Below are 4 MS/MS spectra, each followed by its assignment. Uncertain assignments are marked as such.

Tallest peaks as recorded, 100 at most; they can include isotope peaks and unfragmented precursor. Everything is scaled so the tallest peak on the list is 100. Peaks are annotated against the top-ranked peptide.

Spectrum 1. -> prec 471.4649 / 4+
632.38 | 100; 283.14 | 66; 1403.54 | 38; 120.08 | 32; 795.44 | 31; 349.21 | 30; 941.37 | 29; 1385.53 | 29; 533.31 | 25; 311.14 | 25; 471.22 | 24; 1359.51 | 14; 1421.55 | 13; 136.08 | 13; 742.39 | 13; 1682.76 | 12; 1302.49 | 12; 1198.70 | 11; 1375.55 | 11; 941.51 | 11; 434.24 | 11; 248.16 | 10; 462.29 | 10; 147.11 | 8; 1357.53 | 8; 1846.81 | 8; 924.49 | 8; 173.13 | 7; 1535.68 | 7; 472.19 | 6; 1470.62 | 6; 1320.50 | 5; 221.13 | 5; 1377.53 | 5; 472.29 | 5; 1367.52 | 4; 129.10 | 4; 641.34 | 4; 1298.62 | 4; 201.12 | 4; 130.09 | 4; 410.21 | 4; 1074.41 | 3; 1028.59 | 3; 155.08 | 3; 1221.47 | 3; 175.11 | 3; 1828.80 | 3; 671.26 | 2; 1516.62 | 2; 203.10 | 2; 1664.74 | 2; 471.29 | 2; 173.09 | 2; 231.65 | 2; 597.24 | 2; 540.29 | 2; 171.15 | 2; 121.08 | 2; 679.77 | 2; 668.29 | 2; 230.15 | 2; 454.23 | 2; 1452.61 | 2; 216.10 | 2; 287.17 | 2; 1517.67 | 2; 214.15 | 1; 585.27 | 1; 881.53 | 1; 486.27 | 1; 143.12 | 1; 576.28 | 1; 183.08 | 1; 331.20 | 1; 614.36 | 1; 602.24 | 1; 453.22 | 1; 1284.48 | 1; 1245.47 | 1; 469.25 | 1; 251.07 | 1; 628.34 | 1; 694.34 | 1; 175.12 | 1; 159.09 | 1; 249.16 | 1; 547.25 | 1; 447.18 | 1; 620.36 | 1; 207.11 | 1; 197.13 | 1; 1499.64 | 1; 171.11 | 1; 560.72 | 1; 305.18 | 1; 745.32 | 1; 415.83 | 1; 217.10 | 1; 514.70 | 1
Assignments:
mz,ion
120.08,imm(F)
121.08,imm(F) M+1
129.10,y1-H2O+
130.09,y1-NH3+
147.11,y1+
173.09,a2+
175.11,y3++
183.08,b2-H2O+
230.15,y2-H2O+
231.65,y4++
248.16,y2+
249.16,y2+ M+1
331.20,y3-H2O+
349.21,y3+
462.29,y4+
585.27,y16+++
620.36,y6+
668.29,y12++
1074.41,b9-NH3+
1245.47,b11-H2O+
1302.49,b12-H2O+
1320.50,b12+
1403.54,b13-H2O+
1421.55,b13+
1516.62,b14-H2O+
1517.67,y14-H2O+
1535.68,y14+
1664.74,y15-H2O+
1682.76,y15+
Proposed peptides:
1) EAFSLFDKDGDGTITTK, carrying a calcium ion in place of two protons (+37.947 Da) at an undetermined site (confidence 0.90)
Neutral mass: 1881.830 Da

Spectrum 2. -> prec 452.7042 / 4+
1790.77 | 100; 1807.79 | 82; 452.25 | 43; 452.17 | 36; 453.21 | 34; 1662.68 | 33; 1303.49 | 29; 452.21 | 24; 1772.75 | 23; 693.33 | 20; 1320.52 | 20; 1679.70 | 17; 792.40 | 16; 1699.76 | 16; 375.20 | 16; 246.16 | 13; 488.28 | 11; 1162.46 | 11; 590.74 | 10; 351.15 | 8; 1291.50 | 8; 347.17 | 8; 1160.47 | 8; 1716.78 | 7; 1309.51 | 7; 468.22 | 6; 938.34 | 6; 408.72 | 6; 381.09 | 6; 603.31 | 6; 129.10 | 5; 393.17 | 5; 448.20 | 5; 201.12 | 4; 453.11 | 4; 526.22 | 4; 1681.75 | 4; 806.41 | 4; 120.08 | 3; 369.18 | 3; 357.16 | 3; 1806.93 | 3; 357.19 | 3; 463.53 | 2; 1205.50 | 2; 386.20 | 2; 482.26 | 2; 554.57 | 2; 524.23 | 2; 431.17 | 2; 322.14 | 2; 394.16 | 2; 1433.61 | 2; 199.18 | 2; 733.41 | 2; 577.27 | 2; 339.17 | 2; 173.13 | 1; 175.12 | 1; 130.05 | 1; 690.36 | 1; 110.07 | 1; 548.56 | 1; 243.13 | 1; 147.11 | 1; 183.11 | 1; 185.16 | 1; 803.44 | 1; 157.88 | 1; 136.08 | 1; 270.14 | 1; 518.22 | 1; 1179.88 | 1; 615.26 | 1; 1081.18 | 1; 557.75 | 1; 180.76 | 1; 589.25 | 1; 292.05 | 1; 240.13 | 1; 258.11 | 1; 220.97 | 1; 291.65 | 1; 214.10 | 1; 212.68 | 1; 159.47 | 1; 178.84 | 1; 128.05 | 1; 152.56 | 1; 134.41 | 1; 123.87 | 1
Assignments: nothing assigned
Proposed peptides: none found
Neutral mass: 1806.788 Da

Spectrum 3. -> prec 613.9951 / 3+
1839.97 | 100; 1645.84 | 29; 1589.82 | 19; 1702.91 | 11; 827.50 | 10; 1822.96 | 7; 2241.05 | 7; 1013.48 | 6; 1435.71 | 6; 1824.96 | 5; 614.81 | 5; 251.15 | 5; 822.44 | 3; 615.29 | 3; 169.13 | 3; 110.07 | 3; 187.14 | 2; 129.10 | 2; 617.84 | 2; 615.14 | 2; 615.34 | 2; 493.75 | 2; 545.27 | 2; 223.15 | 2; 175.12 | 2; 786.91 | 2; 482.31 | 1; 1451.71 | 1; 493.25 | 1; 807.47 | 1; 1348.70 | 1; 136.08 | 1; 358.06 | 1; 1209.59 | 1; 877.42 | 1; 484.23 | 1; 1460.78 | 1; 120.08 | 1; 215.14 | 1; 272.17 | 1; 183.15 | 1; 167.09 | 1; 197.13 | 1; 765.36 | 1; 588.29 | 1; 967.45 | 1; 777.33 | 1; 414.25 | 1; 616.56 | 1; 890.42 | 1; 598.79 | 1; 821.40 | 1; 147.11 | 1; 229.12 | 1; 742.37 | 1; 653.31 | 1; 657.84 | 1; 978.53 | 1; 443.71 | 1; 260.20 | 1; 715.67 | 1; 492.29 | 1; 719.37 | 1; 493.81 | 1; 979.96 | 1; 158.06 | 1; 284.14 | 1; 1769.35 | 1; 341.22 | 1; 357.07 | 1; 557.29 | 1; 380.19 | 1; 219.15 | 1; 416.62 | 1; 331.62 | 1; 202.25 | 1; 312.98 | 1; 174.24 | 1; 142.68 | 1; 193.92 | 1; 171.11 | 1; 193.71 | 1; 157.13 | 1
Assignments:
mz,ion
110.07,imm(H)
175.12,y1+
223.15,a2+
251.15,b2+
380.19,b3+
414.25,y7++
827.50,y7+
1013.48,b8+
1460.78,y12+
1589.82,y13+
1702.91,y14+
1839.97,prec+
Proposed peptides:
1) HLEINPDH[+57.0215]PIVETLR (confidence 0.30)
2) HLEINPD[+57.0215]HPIVETLR (confidence 0.05)
Too few site-determining ions to place the modification firmly.
Neutral mass: 1838.963 Da

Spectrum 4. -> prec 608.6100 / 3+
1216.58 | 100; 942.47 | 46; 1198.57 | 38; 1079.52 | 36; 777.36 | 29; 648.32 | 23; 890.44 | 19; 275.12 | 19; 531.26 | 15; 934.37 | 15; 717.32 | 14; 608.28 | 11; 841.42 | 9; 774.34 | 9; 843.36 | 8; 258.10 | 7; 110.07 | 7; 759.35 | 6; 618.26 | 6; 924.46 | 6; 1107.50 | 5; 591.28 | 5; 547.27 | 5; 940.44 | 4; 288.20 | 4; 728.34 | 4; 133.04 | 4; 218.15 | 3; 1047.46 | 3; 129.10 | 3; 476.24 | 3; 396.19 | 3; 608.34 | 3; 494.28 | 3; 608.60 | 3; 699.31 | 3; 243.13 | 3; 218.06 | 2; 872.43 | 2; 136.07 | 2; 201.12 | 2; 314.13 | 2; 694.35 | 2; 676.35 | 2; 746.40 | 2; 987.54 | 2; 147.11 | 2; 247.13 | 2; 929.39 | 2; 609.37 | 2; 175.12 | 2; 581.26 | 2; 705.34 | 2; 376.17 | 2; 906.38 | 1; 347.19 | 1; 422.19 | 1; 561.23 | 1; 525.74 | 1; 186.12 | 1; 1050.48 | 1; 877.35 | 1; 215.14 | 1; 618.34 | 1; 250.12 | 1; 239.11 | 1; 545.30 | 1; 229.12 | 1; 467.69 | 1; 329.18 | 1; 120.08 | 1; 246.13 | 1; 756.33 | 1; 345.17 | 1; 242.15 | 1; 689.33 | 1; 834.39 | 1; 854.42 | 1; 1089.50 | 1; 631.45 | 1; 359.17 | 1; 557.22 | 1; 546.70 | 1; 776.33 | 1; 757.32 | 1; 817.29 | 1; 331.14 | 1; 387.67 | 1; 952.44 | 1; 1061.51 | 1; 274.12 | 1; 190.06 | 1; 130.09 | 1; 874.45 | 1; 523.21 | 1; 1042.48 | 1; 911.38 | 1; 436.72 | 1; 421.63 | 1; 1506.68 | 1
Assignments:
mz,ion
129.10,y1-H2O+
130.09,y1-NH3+
133.04,imm(C(cam))
147.11,y1+
186.12,b1+
201.12,y2-NH3+
218.15,y2+
329.18,y3-H2O+
331.14,internal-GC[+57.0215]L
347.19,y3+
359.17,b6++
387.67,b7++
436.72,y8-H2O++
467.69,b8++
476.24,y4+
525.74,y9++
547.27,y5+
561.23,b4+
608.60,prec+++
618.26,b5+
648.32,y6+
689.33,a6+
699.31,b6-H2O+
717.32,b6+
756.33,b7-H2O+
757.32,b7-NH3+
759.35,y7-H2O+
774.34,b7+
777.36,y7+
872.43,y8-H2O+
890.44,y8+
906.38,a8+
934.37,b8+
1047.46,b9+
1050.48,y9+
1089.50,y10-H2O+
1107.50,y10+
Proposed peptides:
1) [+57.0215]-KMEDGVGC[+57.0215]LETAEEAK (confidence 0.55)
2) K[+57.0215]MEDGVGC[+57.0215]LETAEEAK (confidence 0.30)
Too few site-determining ions to place the modification firmly.
Neutral mass: 1822.808 Da

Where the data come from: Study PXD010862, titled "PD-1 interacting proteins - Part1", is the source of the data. The sample was sourced from Mus musculus. Short-term expanded CD4+ T cells were lysed in n-dodecyl-β-maltoside buffer. Affinity purification was on Strep-Tactin beads with D-biotin elution, then tryptic digestion. Analysis was on an Orbitrap Fusion Lumos using DDA HCD for the spectral library and SWATH-MS for quantification. Digestion: trypsin. What were the spectra measured on? Orbitrap Fusion Lumos. Fragment peaks have been charge-reduced to 1+ wherever their charge could be determined.